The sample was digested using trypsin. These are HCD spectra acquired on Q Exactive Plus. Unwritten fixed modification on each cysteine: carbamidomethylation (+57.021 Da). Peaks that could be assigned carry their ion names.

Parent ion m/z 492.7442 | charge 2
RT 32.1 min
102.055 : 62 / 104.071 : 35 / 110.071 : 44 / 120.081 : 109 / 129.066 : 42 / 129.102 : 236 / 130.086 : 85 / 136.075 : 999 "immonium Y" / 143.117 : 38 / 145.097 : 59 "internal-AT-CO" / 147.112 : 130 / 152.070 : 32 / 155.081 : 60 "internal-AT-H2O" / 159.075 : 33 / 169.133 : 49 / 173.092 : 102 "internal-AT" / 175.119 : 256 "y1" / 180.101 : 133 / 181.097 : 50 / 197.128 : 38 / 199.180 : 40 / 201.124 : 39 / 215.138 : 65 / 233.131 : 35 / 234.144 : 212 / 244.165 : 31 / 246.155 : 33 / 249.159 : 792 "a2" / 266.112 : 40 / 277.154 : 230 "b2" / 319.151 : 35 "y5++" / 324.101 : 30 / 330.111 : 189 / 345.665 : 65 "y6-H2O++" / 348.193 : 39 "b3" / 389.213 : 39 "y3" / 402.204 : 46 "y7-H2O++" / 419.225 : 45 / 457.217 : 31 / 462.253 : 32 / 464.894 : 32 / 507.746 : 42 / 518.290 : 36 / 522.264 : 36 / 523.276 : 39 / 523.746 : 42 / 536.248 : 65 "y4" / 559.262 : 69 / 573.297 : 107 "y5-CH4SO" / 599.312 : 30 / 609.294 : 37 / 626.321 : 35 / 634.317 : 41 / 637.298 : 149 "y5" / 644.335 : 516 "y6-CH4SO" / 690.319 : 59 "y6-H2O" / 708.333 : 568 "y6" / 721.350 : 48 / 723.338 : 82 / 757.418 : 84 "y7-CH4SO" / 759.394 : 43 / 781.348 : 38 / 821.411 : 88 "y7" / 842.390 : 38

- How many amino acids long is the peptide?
  Number of residues: 8.

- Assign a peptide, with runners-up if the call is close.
  YLATM[+15.9949]VDR
Conf.: 0.99

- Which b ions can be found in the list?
  b2 and b3.

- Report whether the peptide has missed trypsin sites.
  None.

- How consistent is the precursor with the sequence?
  -0.8 ppm, based on a calculated m/z of 492.7446.

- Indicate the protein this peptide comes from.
  Cytochrome P450 (AXG93_4762s1110, A0A176W2W5), residues 222 to 229.